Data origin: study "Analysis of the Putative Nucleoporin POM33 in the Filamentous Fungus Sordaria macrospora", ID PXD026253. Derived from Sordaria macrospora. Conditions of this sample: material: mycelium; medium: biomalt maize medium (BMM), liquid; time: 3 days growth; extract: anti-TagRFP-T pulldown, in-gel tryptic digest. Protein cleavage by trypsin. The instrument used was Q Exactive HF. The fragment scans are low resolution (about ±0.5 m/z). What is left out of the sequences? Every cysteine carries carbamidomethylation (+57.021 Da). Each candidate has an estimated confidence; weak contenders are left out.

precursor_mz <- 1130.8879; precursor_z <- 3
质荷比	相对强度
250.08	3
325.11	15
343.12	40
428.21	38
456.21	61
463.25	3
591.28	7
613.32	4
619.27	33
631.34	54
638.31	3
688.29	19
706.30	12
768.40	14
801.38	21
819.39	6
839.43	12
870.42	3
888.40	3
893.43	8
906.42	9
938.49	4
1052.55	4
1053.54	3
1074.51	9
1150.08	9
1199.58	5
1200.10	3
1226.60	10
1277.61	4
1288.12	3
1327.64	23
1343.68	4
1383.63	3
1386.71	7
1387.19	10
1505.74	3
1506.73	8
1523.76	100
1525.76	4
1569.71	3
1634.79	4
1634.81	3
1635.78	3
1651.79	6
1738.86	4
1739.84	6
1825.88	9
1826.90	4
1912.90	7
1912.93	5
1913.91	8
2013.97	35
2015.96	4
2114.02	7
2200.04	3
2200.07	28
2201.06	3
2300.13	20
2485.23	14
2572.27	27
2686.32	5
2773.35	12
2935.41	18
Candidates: no peptide assigned
Observed mass: 3389.642 Da